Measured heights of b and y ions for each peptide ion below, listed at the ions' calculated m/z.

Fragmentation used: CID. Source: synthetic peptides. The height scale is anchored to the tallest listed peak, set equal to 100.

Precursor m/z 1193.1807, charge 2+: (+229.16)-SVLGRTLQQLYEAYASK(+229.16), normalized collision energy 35
376.28 29 y1
416.27 3 b2
463.31 35 y2
529.35 9 b3
534.34 33 y3
542.84 3 b8²⁺
586.38 5 b4
587.32 5 y8²⁺
606.87 4 b9²⁺
651.35 1 y9²⁺
663.41 6 b10²⁺
697.41 44 y4
715.38 3 y10²⁺
742.48 12 b5
744.94 19 b11²⁺
768.45 72 y5
771.92 1 y11²⁺
809.46 19 b12²⁺
843.52 6 b6
844.98 45 b13²⁺
897.49 39 y6
900.50 10 y13²⁺
926.51 20 b14²⁺
929.01 26 y14²⁺
956.61 22 b7
962.03 16 b15²⁺
985.55 12 y15²⁺
1005.55 14 b16²⁺
1035.08 21 y16²⁺
1060.55 50 y7
1084.67 26 b8
1173.64 30 y8
1212.73 12 b9
1301.69 18 y9
1325.81 35 b10
1429.75 16 y10
1488.87 33 b11
1542.84 15 y11
1617.92 100 b12
1643.88 22 y12
1688.95 46 b13
1799.99 2 y13
1852.02 47 b14
1857.01 9 y14
1923.05 43 b15
1970.09 5 y15

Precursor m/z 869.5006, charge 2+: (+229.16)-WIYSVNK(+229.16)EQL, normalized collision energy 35
389.20 2 y3
416.25 50 b1
529.33 45 b2
661.88 10 y9²⁺
675.40 20 b7²⁺
692.40 31 b3
739.92 100 b8²⁺
746.46 13 y4
779.43 21 b4
803.95 55 b9²⁺
878.50 9 b5
959.57 16 y6
992.54 9 b6
1046.60 46 y7
1209.67 74 y8
1322.75 47 y9
1349.80 2 b7
1478.84 2 b8

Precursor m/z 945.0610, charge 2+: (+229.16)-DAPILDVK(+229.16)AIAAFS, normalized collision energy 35
345.20 13 b1
416.23 11 b2
513.29 3 b3
579.31 1 y6
626.37 6 b4
655.91 20 b8²⁺
691.43 32 b9²⁺
739.46 6 b5
747.97 56 b10²⁺
772.97 1 y13²⁺
783.49 81 b11²⁺
819.01 100 b12²⁺
854.48 44 b6
892.54 73 b13²⁺
953.55 3 b7
1035.64 26 y8
1150.67 10 y9
1263.75 3 y10
1310.81 2 b8
1381.85 1 b9
1473.89 12 y12
1544.92 7 y13

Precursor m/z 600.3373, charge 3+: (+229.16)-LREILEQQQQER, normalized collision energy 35
175.12 9 y1
250.18 2 b2²⁺
304.16 5 y2
314.70 9 b3²⁺
343.25 3 b1
344.67 2 y5²⁺
371.24 5 b4²⁺
427.79 21 b5²⁺
432.22 11 y3
473.22 5 y7²⁺
492.31 61 b6²⁺
499.36 5 b2
529.76 2 y8²⁺
556.34 41 b7²⁺
560.28 15 y4
586.31 18 y9²⁺
620.37 23 b8²⁺
628.40 14 b3
684.40 29 b9²⁺
688.34 14 y5
728.88 6 y11²⁺
741.48 11 b4
748.43 50 b10²⁺
812.95 100 b11²⁺
816.40 26 y6
854.57 6 b5
945.44 11 y7
983.61 9 b6
1058.52 5 y8
1111.67 3 b7
1171.61 3 y9
1239.73 2 b8

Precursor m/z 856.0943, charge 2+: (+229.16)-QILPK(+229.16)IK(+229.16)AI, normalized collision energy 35
358.23 30 b1
471.31 40 b2
519.86 3 b5²⁺
560.40 12 y3
564.40 21 y6²⁺
576.40 4 b6²⁺
584.40 48 b3
620.94 15 y7²⁺
673.48 6 y4
677.48 7 y8²⁺
681.45 3 b4
755.03 47 b7²⁺
790.55 49 b8²⁺
1030.74 3 y5
1038.71 8 b5
1127.79 100 y6
1151.79 9 b6
1240.88 28 y7
1353.96 16 y8

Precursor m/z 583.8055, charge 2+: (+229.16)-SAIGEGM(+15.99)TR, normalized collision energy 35
175.12 9 y1
240.62 1 y4²⁺
276.17 5 y2
317.20 15 b1
388.24 20 b2
423.20 2 y3
480.22 61 y4
501.32 38 b3
558.34 22 b4
609.27 2 y5
666.29 21 y6
687.39 100 b5
744.41 14 b6
779.37 11 y7
850.41 14 y8
891.44 16 b7
992.49 10 b8

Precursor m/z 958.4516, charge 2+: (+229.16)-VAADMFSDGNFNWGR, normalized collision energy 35
329.24 11 b1
400.28 12 b2
418.22 3 y3
471.31 8 b3
532.26 3 y4
586.34 54 b4
600.27 1 y10²⁺
679.33 4 y5
717.38 12 b5
793.37 2 y6
794.34 1 y14²⁺
850.40 100 y7
864.45 17 b6
951.48 1 b7
965.42 3 y8
1052.45 13 y9
1066.51 73 b8
1123.53 3 b9
1199.52 11 y10
1237.57 5 b10
1330.56 50 y11
1384.64 3 b11
1445.59 9 y12
1498.68 6 b12
1516.63 12 y13
1587.66 15 y14
1684.76 1 b13
1741.78 3 b14

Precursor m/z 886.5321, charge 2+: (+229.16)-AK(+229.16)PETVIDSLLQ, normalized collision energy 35
542.84 7 b6²⁺
599.38 9 b7²⁺
656.90 64 b8²⁺
658.47 12 b2
700.41 52 b9²⁺
755.52 2 b3
756.96 86 b10²⁺
813.50 100 b11²⁺
985.61 2 b5
1084.68 6 b6
1114.60 4 y10
1197.76 8 b7
1312.79 5 b8
1399.82 2 b9
1512.90 6 b10
1625.99 3 b11

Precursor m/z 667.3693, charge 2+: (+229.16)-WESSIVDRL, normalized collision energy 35
288.20 31 y2
403.23 1 y3
416.25 13 b1
502.30 3 y4
545.29 56 b2
601.82 100 b8²⁺
615.38 2 y5
632.32 5 b3
702.41 5 y6
719.36 10 b4
789.45 21 y7
832.44 21 b5
918.49 14 y8
931.51 19 b6
1046.54 60 b7

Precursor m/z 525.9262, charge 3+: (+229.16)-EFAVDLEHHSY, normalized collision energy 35
182.08 12 y1
269.11 22 y2
272.12 7 y4²⁺
336.64 1 y5²⁺
359.21 5 b1
393.18 52 y6²⁺
406.17 14 y3
450.70 33 y7²⁺
500.23 16 y8²⁺
506.28 19 b2
543.23 21 y4
577.32 100 b3
585.80 25 b8²⁺
609.28 2 y10²⁺
654.33 65 b9²⁺
672.27 30 y5
676.39 36 b4
697.85 39 b10²⁺
785.36 17 y6
791.41 82 b5
900.38 34 y7
904.50 7 b6
999.45 2 y8
1033.54 8 b7
1170.60 4 b8

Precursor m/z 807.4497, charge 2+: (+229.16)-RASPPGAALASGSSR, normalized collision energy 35
262.15 1 y2
386.27 33 b1
406.20 6 y4
433.76 7 b7²⁺
438.73 3 y10²⁺
457.31 8 b2
469.27 19 b8²⁺
487.26 3 y11²⁺
493.24 10 y5
525.82 25 b9²⁺
535.78 8 y12²⁺
544.34 28 b3
561.34 19 b10²⁺
564.27 10 y6
579.30 3 y13²⁺
604.85 11 b11²⁺
614.82 3 y14²⁺
633.36 12 b12²⁺
641.39 3 b4
677.36 19 y7
720.39 42 b14²⁺
738.45 3 b5
748.39 11 y8
795.47 4 b6
819.43 4 y9
866.50 10 b7
876.45 8 y10
937.54 15 b8
973.51 15 y11
1050.63 14 b9
1070.56 100 y12
1121.66 21 b10
1157.59 42 y13
1208.69 8 b11
1228.63 83 y14
1265.72 7 b12
1352.75 6 b13
1439.78 24 b14

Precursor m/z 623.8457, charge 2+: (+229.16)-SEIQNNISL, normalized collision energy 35
219.13 33 y2
332.22 6 y3
446.24 6 b2
559.33 22 b3
560.30 17 y5
687.39 17 b4
688.36 17 y6
801.43 11 b5
915.47 44 b6
1028.56 100 b7

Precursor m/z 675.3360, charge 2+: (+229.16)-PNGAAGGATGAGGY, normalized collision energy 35
239.10 7 y2
296.12 33 y3
327.22 1 b1
367.16 13 y4
424.18 32 y5
441.27 8 b2
498.29 3 b3
525.23 71 y6
569.32 41 b4
596.27 12 y7
640.36 64 b5
653.29 24 y8
697.38 23 b6
710.31 36 y9
754.40 21 b7
781.35 27 y10
825.44 100 b8
852.38 3 y11
909.41 12 y12
926.49 61 b9
983.51 25 b10
1054.55 73 b11
1111.57 8 b12
1168.59 5 b13